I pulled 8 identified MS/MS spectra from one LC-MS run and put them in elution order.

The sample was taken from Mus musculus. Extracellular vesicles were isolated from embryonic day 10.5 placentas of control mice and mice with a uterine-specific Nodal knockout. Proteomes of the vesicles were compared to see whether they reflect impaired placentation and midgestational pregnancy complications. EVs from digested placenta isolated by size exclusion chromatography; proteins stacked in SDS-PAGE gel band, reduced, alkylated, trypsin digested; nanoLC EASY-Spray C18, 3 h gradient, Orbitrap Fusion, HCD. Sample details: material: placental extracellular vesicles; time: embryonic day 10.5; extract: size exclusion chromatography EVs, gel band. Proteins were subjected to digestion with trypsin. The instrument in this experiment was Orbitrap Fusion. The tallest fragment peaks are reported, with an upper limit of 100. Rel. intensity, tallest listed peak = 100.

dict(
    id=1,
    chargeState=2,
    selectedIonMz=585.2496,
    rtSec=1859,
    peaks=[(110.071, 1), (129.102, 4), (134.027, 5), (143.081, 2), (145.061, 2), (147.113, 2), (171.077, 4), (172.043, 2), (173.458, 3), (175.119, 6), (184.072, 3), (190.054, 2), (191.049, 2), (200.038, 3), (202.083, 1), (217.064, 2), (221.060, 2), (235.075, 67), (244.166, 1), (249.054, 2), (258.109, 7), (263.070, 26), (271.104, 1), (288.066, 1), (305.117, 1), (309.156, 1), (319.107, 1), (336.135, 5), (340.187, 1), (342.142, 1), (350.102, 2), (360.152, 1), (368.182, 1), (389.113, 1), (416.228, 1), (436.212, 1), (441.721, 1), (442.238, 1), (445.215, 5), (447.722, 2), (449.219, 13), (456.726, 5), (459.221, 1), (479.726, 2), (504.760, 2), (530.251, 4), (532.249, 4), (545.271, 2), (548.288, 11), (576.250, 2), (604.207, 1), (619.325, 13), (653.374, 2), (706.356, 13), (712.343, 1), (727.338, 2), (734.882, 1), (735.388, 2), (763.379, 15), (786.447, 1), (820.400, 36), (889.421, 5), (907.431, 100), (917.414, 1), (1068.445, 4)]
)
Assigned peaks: SG internal at 145.061 | y1 at 175.119 | SGG-H2O internal at 184.072 | SGG internal at 202.083 | C[+58.0055]S-CO internal at 221.060 | a2 at 235.075 | C[+58.0055]S internal at 249.054 | b2 at 263.070 | y2-NH3 at 319.107 | y2 at 336.135 | b3 at 350.102 | b4-H2O at 389.113 | y9-H2O++ at 445.215 | y3 at 449.219 | y4 at 548.288 | precursor-H2O++ at 576.250 | b7-H2O at 604.207 | y5 at 619.325 | y6 at 706.356 | y7 at 763.379 | y8 at 820.400 | y9-H2O at 889.421 | y9 at 907.431 | y10 at 1068.445
Possible identities:
1. TC[+58.0055]SGGSAVLC[+58.0055]R, 90%

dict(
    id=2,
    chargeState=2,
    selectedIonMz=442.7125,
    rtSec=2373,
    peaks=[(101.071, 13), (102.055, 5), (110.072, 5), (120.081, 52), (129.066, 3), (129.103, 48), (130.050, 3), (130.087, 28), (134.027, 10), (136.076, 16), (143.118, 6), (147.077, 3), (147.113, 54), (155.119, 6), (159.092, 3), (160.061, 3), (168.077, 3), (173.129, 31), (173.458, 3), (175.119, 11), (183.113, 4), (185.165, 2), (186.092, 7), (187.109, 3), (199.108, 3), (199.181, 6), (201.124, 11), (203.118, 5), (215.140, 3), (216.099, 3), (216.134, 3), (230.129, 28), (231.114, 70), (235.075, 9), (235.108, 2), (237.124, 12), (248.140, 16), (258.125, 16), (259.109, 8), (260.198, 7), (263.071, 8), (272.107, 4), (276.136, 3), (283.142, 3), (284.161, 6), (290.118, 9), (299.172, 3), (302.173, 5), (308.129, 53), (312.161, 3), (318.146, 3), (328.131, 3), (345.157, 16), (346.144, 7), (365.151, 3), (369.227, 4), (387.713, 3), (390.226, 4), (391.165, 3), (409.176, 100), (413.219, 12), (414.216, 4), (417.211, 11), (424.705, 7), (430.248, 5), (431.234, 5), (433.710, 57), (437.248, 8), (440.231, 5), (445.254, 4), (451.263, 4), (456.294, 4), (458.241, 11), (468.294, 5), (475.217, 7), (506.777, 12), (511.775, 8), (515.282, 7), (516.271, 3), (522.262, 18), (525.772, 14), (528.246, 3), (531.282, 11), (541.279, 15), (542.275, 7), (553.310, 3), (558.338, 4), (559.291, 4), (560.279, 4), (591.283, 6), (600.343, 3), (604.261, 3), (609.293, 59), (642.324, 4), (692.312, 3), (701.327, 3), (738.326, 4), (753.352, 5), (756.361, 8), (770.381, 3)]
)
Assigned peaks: a1 at 101.071 | imm F at 120.081 | y1-H2O at 129.103 | y1-NH3 at 130.087 | y1 at 147.113 | SI-CO internal at 173.129 | SI-H2O internal at 183.113 | SI internal at 201.124 | IT internal at 215.140 | TC[+58.0055]-CO internal at 235.075 | FS internal at 235.108 | a2 at 248.140 | b2-H2O at 258.125 | b2-NH3 at 259.109 | TC[+58.0055] internal at 263.071 | b2 at 276.136 | SIT-H2O internal at 284.161 | y2-H2O at 290.118 | SIT internal at 302.173 | y2 at 308.129 | b3-H2O at 345.157 | b3-NH3 at 346.144 | y3-H2O at 391.165 | y3 at 409.176 | precursor-H2O++ at 433.710 | b4-H2O at 458.241 | y4 at 522.262 | b5-H2O at 559.291 | b5-NH3 at 560.279 | y5-H2O at 591.283 | y5 at 609.293 | y6 at 756.361
Possible identities:
1. QFSITC[+58.0055]K, 90%

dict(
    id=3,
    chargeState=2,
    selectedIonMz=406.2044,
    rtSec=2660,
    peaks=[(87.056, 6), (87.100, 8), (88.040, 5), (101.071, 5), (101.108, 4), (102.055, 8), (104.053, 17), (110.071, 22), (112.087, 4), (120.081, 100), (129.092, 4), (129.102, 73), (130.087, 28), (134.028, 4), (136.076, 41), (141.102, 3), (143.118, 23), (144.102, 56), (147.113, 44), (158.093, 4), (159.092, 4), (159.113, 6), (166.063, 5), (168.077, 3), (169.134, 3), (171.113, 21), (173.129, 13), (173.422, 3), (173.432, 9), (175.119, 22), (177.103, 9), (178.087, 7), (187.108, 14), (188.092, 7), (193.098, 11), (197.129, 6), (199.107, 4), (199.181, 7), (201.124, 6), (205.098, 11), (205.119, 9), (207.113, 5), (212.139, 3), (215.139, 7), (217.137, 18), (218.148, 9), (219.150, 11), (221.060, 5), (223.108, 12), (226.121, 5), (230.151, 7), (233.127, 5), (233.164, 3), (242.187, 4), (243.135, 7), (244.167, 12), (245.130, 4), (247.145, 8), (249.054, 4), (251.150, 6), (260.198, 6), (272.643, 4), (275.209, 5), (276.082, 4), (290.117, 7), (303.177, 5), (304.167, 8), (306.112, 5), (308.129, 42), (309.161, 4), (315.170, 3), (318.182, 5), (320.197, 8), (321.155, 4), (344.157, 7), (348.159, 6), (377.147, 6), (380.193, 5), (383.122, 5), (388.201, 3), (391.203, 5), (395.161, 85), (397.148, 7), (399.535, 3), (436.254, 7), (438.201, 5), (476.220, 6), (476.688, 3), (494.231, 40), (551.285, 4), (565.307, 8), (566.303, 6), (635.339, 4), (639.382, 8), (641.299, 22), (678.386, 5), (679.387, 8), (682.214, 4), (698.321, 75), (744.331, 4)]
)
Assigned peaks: imm K at 101.108 | imm F at 120.081 | y1-H2O at 129.102 | y1-NH3 at 130.087 | a2 at 143.118 | y1 at 147.113 | VS-CO internal at 159.113 | b2 at 171.113 | GF-CO internal at 177.103 | VS internal at 187.108 | GF internal at 205.098 | FV-CO internal at 219.150 | SC[+58.0055]-CO internal at 221.060 | FV internal at 247.145 | SC[+58.0055] internal at 249.054 | y2-H2O at 290.117 | GFV internal at 304.167 | y2 at 308.129 | b3 at 318.182 | y5++ at 321.155 | y3-H2O at 377.147 | GFVS internal at 391.203 | y3 at 395.161 | y4-H2O at 476.220 | y4 at 494.231 | y5 at 641.299 | y6 at 698.321
Possible identities:
1. LGFVSC[+58.0055]K, 90%

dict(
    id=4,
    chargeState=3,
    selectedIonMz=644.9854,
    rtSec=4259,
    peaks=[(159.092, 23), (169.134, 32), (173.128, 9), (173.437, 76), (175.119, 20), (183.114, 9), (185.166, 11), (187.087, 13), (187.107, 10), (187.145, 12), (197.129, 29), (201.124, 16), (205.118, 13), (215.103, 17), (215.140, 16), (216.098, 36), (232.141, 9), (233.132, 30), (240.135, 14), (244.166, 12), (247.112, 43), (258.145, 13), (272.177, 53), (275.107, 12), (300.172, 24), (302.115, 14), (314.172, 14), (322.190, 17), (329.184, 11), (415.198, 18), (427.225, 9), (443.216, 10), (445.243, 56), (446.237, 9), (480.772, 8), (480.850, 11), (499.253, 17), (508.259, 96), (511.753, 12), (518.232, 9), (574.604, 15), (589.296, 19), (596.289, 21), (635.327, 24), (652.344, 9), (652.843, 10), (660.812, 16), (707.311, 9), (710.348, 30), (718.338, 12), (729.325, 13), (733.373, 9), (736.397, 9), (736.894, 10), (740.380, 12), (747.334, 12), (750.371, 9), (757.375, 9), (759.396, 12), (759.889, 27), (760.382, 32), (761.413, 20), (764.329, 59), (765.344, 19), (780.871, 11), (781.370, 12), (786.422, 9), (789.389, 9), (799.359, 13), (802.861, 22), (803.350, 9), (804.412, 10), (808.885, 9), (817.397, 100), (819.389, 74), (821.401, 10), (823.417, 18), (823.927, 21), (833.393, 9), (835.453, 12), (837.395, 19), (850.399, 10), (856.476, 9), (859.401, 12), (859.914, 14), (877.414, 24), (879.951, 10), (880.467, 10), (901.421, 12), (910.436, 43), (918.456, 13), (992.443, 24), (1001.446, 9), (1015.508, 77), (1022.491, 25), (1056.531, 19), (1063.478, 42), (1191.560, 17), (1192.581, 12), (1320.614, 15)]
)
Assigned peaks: imm W at 159.092 | y2-NH3 at 187.107 | a2 at 272.177 | b2 at 300.172 | DVV internal at 314.172 | EKA internal at 329.184 | b3 at 415.198 | DVVE internal at 443.216 | y5 at 445.243 | y12++ at 596.289 | y13++ at 660.812 | y7 at 707.311 | y14++ at 710.348 | y15++ at 759.889 | y15++ isotope at 760.382 | y8 at 764.329 | y8 isotope at 765.344 | y16-NH3++ at 808.885 | y16++ at 817.397 | y9-H2O at 859.401 | y9 at 877.414 | y17-H2O++ at 901.421 | y17++ at 910.436 | y10 at 992.443 | b9 at 1056.531 | y11 at 1063.478 | y12 at 1191.560 | y12 isotope at 1192.581 | y13 at 1320.614
Possible identities:
1. IWDVVEKADIGC[+58.0055]TPGSGK, 90%

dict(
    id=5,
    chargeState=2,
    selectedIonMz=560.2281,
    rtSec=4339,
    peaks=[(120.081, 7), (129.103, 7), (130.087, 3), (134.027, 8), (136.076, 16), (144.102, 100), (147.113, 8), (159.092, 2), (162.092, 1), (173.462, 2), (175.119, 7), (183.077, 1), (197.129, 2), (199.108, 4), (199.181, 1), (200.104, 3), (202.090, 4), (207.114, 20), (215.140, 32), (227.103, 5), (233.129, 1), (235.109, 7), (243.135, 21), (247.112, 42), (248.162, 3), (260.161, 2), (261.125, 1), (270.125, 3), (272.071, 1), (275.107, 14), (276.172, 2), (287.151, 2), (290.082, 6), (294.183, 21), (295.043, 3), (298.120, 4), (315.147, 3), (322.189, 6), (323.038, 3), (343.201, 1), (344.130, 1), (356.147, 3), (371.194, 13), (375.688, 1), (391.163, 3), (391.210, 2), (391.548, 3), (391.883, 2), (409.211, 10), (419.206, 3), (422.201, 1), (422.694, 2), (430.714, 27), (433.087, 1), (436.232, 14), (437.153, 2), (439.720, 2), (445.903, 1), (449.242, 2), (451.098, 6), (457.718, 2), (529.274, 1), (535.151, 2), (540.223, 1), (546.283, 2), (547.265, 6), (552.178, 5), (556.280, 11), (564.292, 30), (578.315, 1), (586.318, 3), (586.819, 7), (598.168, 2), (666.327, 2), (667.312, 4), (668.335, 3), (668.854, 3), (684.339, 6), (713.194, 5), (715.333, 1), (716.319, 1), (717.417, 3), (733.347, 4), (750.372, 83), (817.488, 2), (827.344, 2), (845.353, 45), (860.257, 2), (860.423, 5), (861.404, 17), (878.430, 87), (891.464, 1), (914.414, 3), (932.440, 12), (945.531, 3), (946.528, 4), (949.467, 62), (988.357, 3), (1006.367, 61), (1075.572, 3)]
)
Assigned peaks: imm F at 120.081 | y1-H2O at 129.103 | y1-NH3 at 130.087 | y1 at 147.113 | a2 at 247.112 | b2 at 275.107 | y2-H2O at 276.172 | y2 at 294.183 | QFD internal at 391.163 | y3 at 409.211 | C[+58.0055]QF internal at 437.153 | C[+58.0055]C[+58.0055]Q internal at 451.098 | C[+58.0055]QFD internal at 552.178 | y4 at 556.280 | C[+58.0055]C[+58.0055]QF internal at 598.168 | y5-H2O at 666.327 | y5-NH3 at 667.312 | y5 at 684.339 | y6-H2O at 827.344 | y6 at 845.353 | y7-H2O at 988.357 | y7 at 1006.367
Possible identities:
1. IC[+58.0055]C[+58.0055]QFDFK, 90%

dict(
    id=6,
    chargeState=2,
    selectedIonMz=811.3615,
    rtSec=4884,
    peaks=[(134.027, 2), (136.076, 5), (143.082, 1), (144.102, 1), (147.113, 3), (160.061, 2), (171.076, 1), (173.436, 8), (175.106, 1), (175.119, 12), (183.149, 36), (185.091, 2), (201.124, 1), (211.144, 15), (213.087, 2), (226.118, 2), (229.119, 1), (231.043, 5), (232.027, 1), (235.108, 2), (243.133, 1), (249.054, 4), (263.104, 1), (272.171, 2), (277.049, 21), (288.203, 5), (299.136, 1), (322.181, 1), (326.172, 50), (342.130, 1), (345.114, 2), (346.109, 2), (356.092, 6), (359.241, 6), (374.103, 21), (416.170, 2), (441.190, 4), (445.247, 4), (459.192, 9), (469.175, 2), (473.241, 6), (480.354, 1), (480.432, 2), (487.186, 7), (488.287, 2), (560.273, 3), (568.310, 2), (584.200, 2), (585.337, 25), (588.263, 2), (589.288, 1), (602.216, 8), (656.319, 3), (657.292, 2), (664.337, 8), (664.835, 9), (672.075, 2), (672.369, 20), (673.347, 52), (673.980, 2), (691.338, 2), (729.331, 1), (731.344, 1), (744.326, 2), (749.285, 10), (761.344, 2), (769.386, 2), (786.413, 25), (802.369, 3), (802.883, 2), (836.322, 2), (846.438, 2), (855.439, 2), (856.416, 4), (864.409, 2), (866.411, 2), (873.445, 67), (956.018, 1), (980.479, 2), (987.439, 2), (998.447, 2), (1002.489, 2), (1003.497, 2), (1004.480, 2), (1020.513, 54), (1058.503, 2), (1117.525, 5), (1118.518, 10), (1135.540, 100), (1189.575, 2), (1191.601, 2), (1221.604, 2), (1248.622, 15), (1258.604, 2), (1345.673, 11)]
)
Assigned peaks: a1 at 134.027 | y1 at 175.119 | PI-CO internal at 183.149 | SP internal at 185.091 | ID-CO internal at 201.124 | PI internal at 211.144 | DP internal at 213.087 | ID internal at 229.119 | FS internal at 235.108 | a2 at 249.054 | DF internal at 263.104 | b2 at 277.049 | y2 at 288.203 | NSP internal at 299.136 | DPI internal at 326.172 | a3 at 346.109 | b3-H2O at 356.092 | y3 at 359.241 | b3 at 374.103 | a4 at 459.192 | b4-H2O at 469.175 | PIDF internal at 473.241 | b4 at 487.186 | y4 at 488.287 | PIDFS internal at 560.273 | y5-NH3 at 568.310 | b5-H2O at 584.200 | y5 at 585.337 | b5 at 602.216 | y12-H2O++ at 664.337 | y12-NH3++ at 664.835 | y6 at 672.369 | y12++ at 673.347 | b6 at 749.285 | y7-NH3 at 769.386 | y7 at 786.413 | b7 at 836.322 | y8-H2O at 855.439 | y8-NH3 at 856.416 | y8 at 873.445 | y9-NH3 at 1003.497 | y9 at 1020.513 | y10-H2O at 1117.525 | y10-NH3 at 1118.518 | y10 at 1135.540 | y11 at 1248.622 | y12 at 1345.673
Possible identities:
1. C[+58.0055]DPIDFSNSPEALR, 90%

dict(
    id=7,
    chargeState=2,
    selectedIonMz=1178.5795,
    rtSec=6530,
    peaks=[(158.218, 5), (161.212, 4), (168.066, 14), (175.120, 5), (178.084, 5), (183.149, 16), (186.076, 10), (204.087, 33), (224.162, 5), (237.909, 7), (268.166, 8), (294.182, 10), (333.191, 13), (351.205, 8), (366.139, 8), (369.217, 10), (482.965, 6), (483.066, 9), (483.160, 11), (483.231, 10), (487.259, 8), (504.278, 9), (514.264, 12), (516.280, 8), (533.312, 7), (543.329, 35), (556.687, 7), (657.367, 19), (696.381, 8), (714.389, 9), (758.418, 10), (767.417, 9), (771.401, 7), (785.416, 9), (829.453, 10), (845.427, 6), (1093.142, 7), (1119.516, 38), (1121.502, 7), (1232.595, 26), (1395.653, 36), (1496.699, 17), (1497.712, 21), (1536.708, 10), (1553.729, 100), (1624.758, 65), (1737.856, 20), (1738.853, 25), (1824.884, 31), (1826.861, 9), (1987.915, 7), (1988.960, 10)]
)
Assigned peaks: y1 at 175.120 | b3 at 268.166 | y3 at 333.191 | b4-H2O at 351.205 | b4 at 369.217 | b5-H2O at 514.264 | y5 at 543.329 | y6 at 657.367 | b7-H2O at 714.389 | y7 at 758.418 | b8-H2O at 785.416 | y8 at 829.453 | y10 at 1119.516 | y11 at 1232.595 | y12 at 1395.653 | y13 at 1496.699 | y13 isotope at 1497.712 | y14-NH3 at 1536.708 | y14 at 1553.729 | y15 at 1624.758 | y16 at 1737.856 | y16 isotope at 1738.853 | y17 at 1824.884 | y18 at 1987.915
Possible identities:
1. GPITYSLAGTYIC[+58.0055]EATNPIGTR, 90%

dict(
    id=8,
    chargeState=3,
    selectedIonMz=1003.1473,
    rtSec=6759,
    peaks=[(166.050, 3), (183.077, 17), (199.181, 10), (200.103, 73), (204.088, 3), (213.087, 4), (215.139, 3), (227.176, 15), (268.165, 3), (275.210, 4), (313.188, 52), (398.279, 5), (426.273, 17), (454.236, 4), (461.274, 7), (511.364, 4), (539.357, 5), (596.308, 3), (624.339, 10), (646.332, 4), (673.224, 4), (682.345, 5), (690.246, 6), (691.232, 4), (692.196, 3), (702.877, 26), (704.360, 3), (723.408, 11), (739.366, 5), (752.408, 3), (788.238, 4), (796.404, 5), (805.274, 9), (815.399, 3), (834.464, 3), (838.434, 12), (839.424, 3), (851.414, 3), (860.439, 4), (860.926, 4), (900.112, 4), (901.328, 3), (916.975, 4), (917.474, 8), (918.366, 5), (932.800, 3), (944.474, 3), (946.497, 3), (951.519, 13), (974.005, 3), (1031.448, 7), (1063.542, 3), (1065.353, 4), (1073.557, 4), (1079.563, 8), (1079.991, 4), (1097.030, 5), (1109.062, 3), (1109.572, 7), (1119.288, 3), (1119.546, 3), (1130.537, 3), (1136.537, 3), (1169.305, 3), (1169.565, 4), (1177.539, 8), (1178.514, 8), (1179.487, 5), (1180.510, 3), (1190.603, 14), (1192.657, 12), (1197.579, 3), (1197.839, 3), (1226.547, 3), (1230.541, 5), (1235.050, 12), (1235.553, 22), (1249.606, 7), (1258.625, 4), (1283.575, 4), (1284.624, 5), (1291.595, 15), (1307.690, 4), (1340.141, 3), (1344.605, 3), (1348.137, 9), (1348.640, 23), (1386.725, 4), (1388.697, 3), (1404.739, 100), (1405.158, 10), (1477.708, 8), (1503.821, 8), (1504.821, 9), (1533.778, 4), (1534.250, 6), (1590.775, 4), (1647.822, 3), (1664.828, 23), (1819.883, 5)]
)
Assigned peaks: b2-NH3 at 183.077 | IL-CO internal at 199.181 | b2 at 200.103 | PD internal at 213.087 | IL internal at 227.176 | y2 at 275.210 | b3 at 313.188 | a4 at 398.279 | b4 at 426.273 | PDLQ internal at 454.236 | y4 at 461.274 | a5 at 511.364 | b5 at 539.357 | y5 at 624.339 | PDLQLD internal at 682.345 | y12++ at 702.877 | y6 at 723.408 | y13++ at 752.408 | b7 at 815.399 | y7 at 838.434 | y7 isotope at 839.424 | y8 at 951.519 | y19++ at 1097.030 | y20++ at 1177.539 | y10 at 1192.657 | y21-NH3++ at 1226.547 | b11 at 1230.541 | y21++ at 1235.050 | y21++ isotope at 1235.553 | y22++ at 1291.595 | y11 at 1307.690 | y23++ at 1348.137 | y23++ isotope at 1348.640 | y12-H2O at 1386.725 | y12 at 1404.739 | y13 at 1503.821 | y13 isotope at 1504.821 | y14-NH3 at 1647.822 | y14 at 1664.828
Possible identities:
1. AQILLDC[+58.0055]GEDNIC[+58.0055]VPDLQLDVYGEKK, 90%